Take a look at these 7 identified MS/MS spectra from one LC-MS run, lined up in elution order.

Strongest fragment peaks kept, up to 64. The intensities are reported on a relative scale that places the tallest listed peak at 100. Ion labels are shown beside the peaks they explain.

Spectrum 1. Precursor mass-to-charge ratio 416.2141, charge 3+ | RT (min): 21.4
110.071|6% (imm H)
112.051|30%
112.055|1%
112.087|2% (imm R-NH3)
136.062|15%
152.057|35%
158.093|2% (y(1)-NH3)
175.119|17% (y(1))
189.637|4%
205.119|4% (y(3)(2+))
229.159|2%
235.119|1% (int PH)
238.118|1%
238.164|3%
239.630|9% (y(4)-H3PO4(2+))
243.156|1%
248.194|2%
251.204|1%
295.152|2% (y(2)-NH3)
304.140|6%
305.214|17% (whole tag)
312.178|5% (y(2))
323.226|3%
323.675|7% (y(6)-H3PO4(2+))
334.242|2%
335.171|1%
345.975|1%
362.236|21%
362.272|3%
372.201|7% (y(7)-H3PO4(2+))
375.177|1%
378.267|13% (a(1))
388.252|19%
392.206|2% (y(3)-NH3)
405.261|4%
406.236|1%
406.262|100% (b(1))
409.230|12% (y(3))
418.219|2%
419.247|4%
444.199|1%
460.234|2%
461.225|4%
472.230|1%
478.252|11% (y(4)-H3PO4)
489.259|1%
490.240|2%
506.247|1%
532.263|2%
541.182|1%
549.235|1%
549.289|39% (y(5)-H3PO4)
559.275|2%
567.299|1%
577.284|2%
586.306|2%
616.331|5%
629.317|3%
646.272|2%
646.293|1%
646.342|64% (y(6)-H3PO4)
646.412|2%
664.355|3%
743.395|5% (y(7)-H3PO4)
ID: [TMTpro]-TPPAS[Phospho]PHR, probability 99%
Monoisotopic mass: 1245.6192 Da | Residues whose order the peaks leave open: P2-S5

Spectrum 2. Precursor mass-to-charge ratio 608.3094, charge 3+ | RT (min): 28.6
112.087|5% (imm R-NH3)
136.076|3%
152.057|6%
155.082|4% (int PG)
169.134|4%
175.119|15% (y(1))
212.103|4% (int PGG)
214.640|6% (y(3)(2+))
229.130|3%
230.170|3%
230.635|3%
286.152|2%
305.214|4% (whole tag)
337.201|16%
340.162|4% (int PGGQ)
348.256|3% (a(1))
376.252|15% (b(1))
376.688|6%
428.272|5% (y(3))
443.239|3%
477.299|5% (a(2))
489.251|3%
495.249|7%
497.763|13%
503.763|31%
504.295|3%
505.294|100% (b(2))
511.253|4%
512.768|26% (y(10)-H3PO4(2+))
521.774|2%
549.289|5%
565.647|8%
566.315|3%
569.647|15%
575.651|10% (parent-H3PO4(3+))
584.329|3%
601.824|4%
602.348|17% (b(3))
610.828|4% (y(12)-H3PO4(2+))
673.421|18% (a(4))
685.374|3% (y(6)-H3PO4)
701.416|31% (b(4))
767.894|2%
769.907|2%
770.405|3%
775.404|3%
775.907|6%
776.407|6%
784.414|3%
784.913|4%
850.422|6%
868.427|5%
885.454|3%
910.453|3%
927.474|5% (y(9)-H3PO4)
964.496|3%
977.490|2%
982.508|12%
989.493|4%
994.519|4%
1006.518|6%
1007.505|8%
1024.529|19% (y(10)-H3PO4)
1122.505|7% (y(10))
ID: [TMTpro]-AEPVPGGQTSS[Phospho]PRR, probability 90% / [TMTpro]-AEPVPGGQTS[Phospho]SPRR, probability 10%
These differ only in where the modification sits.
Monoisotopic mass: 1821.9059 Da | Residues whose order the peaks leave open: P5-S11, P12-R13

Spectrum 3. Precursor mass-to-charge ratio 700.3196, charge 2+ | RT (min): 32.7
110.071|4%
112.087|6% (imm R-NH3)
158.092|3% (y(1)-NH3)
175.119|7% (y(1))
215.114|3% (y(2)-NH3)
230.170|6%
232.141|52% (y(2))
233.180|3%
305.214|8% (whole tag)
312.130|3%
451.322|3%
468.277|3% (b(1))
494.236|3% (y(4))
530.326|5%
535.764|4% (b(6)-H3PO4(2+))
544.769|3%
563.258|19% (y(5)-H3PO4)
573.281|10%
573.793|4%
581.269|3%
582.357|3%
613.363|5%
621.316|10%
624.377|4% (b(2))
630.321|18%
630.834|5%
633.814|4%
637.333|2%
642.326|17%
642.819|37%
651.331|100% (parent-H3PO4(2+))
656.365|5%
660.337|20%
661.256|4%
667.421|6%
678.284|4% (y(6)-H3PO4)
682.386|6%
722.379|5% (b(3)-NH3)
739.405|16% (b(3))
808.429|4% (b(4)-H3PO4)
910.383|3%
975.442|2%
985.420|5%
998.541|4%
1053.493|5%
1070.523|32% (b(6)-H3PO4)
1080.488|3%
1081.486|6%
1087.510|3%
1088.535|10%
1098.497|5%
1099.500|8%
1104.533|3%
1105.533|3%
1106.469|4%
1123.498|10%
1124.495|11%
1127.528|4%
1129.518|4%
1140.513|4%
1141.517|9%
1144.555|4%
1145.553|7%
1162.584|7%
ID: [TMTpro]-YRDS[Phospho]FDGR, probability 99%
Monoisotopic mass: 1398.6254 Da | Residues whose order the peaks leave open: F5-D6

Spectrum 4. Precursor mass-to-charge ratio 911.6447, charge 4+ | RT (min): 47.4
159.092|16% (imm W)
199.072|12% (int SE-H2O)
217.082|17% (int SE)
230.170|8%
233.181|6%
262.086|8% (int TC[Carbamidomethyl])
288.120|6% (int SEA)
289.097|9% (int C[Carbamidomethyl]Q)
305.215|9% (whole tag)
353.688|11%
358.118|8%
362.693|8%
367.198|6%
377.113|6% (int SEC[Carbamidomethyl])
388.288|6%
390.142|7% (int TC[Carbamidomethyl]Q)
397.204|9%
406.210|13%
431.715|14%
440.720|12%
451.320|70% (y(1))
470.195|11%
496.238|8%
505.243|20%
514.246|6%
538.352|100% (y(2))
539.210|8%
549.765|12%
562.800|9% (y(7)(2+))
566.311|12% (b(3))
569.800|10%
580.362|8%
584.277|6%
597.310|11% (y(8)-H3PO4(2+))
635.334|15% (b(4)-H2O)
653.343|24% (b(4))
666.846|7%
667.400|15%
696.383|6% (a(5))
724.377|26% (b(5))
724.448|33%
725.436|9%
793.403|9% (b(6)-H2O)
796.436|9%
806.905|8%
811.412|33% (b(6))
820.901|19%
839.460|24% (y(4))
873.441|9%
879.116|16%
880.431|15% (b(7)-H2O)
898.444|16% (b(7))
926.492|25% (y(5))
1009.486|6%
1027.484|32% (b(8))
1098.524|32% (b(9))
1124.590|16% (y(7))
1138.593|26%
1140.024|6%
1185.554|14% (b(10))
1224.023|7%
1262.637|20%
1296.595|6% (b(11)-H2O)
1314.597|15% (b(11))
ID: [TMTpro]-SSSSASSEASETC[Carbamidomethyl]QSVSEC[Carbamidomethyl]SS[Phospho]PTSDWSK[TMTpro], probability 85% / something unlisted, probability 15%
Monoisotopic mass: 3642.5472 Da | Residues whose order the peaks leave open: S1-S3, T12-S21, P22-T23, D25-W26

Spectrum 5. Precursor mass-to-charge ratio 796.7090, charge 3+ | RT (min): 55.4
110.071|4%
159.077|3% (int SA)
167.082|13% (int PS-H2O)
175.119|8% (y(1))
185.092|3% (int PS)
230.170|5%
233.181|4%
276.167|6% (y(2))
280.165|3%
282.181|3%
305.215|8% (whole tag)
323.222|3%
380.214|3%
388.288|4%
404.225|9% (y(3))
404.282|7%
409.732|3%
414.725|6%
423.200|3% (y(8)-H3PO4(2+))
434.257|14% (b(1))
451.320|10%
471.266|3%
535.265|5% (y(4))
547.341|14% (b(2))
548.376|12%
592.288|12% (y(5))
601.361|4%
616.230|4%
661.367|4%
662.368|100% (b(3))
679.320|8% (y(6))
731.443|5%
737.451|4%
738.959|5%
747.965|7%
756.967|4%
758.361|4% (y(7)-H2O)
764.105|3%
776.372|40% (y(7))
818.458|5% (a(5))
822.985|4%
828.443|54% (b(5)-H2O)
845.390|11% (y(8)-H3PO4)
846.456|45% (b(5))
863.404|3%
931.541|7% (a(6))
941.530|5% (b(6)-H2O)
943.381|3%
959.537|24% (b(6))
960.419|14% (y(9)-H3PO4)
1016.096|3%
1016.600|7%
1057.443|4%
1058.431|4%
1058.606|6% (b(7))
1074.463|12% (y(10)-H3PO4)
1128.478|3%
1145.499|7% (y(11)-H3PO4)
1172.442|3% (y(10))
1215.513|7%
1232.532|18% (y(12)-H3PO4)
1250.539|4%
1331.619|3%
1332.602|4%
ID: [TMTpro]-ELDPSLVSANDS[Phospho]PSGMQTR, probability 99%
Monoisotopic mass: 2387.1001 Da | Residues whose order the peaks leave open: P4-S5, S8-A9, N10-S12

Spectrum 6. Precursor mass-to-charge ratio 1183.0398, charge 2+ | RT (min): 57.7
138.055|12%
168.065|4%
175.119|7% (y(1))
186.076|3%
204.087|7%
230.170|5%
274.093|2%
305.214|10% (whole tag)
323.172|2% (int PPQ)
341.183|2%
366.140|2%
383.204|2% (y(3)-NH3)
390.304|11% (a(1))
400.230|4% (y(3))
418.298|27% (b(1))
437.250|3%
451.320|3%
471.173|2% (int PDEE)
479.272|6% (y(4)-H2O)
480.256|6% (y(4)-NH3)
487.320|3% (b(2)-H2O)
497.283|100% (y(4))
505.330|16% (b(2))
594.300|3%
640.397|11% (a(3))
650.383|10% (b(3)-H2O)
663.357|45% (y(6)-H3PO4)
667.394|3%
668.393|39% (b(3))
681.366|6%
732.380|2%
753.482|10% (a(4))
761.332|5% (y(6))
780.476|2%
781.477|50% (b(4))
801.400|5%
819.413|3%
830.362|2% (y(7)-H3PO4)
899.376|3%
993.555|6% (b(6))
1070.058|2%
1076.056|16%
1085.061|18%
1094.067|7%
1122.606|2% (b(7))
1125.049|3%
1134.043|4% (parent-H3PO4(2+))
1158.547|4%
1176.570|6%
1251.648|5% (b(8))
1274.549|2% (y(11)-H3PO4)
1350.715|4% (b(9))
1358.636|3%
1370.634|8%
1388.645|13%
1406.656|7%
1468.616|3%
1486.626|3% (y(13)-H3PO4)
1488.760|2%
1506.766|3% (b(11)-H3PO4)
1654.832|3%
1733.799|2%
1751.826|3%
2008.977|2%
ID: [TMTpro]-ISYIPDEEVSS[Phospho]PS[Phospho]PPQR, probability 98%
Monoisotopic mass: 2364.0612 Da | Residues whose order the peaks leave open: P5-D6, S10-S11, P12-S13, P15-Q16

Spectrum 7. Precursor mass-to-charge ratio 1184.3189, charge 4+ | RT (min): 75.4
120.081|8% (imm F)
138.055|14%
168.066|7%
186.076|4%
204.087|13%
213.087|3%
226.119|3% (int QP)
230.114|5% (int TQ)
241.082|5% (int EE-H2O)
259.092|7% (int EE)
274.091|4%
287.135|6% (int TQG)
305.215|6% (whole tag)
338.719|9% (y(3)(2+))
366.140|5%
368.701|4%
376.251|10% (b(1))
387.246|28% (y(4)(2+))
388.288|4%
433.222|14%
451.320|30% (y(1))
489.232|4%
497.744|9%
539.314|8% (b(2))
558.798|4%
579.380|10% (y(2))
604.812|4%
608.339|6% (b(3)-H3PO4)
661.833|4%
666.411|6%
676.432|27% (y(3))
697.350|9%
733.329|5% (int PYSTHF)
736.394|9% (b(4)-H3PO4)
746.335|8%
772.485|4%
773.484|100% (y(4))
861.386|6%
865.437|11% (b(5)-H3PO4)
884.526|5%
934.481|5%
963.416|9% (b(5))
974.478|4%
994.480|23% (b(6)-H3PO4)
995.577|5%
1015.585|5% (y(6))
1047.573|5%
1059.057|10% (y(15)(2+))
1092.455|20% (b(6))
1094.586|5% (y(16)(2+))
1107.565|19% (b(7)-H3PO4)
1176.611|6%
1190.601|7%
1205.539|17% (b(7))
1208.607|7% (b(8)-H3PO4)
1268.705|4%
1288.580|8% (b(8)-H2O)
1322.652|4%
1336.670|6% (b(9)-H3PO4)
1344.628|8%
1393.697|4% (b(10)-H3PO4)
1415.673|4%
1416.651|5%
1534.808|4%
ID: [TMTpro]-AYS[Phospho]QEEITQGFEETGDTLYAPYSTHFQLQNQPPQK[TMTpro], probability 99%
Monoisotopic mass: 4733.2460 Da | Residues whose order the peaks leave open: S3-E5, T8-Y19, P21-Q29, N30-Q31

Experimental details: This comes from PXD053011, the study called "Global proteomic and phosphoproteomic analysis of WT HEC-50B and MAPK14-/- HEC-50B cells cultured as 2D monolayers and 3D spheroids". Derived from Homo sapiens. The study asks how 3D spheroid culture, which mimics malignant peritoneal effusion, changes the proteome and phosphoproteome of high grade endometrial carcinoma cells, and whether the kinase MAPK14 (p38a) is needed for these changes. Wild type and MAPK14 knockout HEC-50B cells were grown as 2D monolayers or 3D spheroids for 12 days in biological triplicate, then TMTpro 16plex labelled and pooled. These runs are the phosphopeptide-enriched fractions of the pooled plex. Sample details: strain: HEC-50B; material: cells; time: 12 days culture; extract: phosphopeptides (Fe-NTA enrichment); mixed conditions: wild type and MAPK14 knockout, 2D monolayer and 3D spheroid; fraction: 1. Cleaved with trypsin. Measured on Orbitrap Exploris 480 (HCD).